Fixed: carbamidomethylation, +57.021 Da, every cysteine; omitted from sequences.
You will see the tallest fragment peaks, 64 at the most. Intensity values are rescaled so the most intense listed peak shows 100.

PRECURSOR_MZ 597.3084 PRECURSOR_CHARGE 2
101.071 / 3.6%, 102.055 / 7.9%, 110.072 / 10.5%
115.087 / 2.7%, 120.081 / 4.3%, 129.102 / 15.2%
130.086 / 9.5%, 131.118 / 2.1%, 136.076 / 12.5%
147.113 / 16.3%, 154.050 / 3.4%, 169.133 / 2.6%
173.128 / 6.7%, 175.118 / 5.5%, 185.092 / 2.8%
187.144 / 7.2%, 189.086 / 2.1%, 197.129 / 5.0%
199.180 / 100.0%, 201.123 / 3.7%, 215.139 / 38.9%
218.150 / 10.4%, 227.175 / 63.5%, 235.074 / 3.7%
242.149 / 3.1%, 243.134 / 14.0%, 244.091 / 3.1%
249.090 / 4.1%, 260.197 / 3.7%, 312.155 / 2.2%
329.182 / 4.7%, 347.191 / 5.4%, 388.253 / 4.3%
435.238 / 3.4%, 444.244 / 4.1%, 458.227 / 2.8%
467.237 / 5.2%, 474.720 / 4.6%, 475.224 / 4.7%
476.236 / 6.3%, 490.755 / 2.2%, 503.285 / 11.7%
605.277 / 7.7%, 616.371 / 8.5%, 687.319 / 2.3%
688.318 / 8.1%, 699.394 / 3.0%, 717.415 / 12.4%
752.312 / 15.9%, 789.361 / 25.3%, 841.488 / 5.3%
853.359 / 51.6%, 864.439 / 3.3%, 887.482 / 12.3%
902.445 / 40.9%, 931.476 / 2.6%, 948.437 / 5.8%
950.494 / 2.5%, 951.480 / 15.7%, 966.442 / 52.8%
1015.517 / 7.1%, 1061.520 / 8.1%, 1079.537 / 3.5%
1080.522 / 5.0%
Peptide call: LESM[Oxidation]TLDQLK - 99%
Mods: oxidation on M4; Error: +1.1 ppm; Backbone bonds with an ion: 9 of 9; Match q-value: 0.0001; Protein's organism: Danio rerio; Neutral mass: 1192.602 Da; Residues whose order the peaks leave open: none
Ions assigned: y1+ (147.113) | y2+ (260.197) | y3+ (388.253) | y4+ (503.285) | y5+ (616.371) | y6+ (717.415) | y7+ (864.439) | y8+ (951.480) | y8++ (476.236) | y9+ (1080.522) | b2+ (243.134) | y1-H2O+ (129.102) | y1-NH3+ (130.086) | y6-H2O+ (699.394) | y8-CH4SO+ (887.482) | y8-CH4SO++ (444.244) | y8-H2O++ (467.237) | b3-H2O+ (312.155) | a2+ (215.139) | int(TLDQ) (458.227) | Q immonium (101.071) | E immonium (102.055)
Probable second peptide in the scan: LLLTM[Oxidation]EEEAK, 2+, precursor 596.81. Ions: y2+ (218.150) | b2+ (227.175) | y3+ (347.191) | y5+ (605.277) | y6+ (752.312) | y7+ (853.359) | y8+ (966.442)

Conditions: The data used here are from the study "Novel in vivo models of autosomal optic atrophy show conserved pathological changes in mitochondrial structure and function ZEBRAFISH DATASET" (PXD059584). organism=Danio rerio. Experimental condition: material: larval heads. The peptides result from digestion with trypsin. Instrument: Q Exactive. The peak lists were processed by MaxQuant, which moves fragments of known charge to their 1+ m/z.